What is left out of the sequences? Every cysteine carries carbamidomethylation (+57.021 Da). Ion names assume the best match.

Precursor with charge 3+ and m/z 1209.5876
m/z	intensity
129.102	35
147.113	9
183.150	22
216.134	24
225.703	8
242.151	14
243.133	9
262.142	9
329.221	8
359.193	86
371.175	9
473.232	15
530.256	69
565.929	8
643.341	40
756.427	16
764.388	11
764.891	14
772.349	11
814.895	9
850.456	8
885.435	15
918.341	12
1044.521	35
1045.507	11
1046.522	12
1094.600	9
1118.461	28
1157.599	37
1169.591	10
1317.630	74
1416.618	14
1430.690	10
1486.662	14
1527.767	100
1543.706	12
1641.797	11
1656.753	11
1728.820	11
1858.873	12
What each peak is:
| m/z | ion |
|---|---|
| 147.113 | y1 |
| 262.142 | y2 |
| 359.193 | y3 |
| 473.232 | y4 |
| 530.256 | y5 |
| 643.341 | y6 |
| 756.427 | y7 |
| 1044.521 | y9 |
| 1157.599 | y10 |
| 1317.630 | y11 |
| 1527.767 | y13 |
| 764.388 | y13 2+ |
| 1641.797 | y14 |
| 1728.820 | y15 |
| 329.221 | b3 |
| 1118.461 | b9 |
| 1486.662 | b13 |
| 1543.706 | b14 |
| 772.349 | b14 2+ |
| 1656.753 | b15 |
| 885.435 | b16 2+ |
| 129.102 | y1-H2O |
| 216.134 | internal-SK |
| 242.151 | internal-QL |
| 243.133 | internal-LE |
| 371.175 | internal-PIC |
| 764.891 | y13 2+ isotope |
Proposed peptide: LSKPDEQCCPSLAGLLESNPICLCQLLGNPDK - 99%
Modified residues: only the fixed ones
Calculated monoisotopic mass: 3625.7249 Da
Precursor error: +4.4 ppm
Share of listed intensity explained: 83%
Bonds covered: 19 of 31
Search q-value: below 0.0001
From protein: Bifunctional inhibitor/plant lipid transfer protein/seed storage helical domain-containing protein (A0A3Q7J0W1)
Measured neutral mass: 3625.741 Da
Residues whose order the peaks leave open: L1-K3, P4-C9, P10-A13, P20-I21, C24-Q25

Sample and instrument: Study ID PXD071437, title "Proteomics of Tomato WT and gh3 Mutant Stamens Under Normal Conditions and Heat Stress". The origin of the sample is Solanum lycopersicum. Protein cleavage by trypsin. The measurements were made on Q Exactive.